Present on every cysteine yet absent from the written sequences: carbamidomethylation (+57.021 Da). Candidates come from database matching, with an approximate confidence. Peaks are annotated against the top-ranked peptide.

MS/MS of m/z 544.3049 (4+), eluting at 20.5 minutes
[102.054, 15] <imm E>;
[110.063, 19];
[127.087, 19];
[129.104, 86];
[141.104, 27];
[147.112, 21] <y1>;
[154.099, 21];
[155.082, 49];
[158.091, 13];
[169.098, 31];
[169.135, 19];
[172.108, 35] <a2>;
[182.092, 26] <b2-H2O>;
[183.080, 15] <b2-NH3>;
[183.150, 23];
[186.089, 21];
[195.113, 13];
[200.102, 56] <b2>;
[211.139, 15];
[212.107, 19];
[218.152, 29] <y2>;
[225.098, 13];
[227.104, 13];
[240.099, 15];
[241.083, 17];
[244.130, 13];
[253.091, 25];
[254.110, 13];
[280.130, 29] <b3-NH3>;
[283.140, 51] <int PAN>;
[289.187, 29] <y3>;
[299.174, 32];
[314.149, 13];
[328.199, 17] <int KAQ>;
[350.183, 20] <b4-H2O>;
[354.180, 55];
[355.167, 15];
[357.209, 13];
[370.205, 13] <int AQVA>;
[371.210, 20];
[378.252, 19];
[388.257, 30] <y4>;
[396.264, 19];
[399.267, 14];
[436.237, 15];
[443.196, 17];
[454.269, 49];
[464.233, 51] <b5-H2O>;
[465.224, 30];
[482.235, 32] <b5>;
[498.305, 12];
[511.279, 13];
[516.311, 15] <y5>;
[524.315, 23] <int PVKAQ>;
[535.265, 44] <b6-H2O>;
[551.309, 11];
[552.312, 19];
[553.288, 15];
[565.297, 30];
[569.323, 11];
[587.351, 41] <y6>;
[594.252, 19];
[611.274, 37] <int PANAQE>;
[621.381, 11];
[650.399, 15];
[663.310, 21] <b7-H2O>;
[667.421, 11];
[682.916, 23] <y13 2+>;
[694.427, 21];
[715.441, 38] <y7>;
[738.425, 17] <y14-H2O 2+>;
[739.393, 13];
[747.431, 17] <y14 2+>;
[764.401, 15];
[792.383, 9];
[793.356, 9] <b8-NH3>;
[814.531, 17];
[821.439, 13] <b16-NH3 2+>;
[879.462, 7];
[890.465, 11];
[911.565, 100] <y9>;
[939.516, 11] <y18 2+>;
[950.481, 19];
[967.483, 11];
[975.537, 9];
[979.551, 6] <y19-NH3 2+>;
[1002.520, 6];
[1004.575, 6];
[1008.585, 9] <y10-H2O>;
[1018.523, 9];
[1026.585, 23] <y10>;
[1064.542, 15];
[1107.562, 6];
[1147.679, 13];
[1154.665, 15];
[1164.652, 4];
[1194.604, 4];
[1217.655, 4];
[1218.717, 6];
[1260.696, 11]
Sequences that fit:
1) QAPANAQEPIKDPVKAQVAAK	99%
Molecular formula: C95H160N28O30
Theoretical neutral mass: 2173.1855 Da

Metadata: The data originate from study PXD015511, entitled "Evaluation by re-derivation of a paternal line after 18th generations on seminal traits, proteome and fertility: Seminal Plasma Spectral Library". This one is from Oryctolagus cuniculus. The sample: strain: paternal line R; material: seminal plasma; extract: 1D SDS-PAGE gel slices, in-gel trypsin digest. Proteins were cut into peptides with trypsin. The instrument was TripleTOF 5600.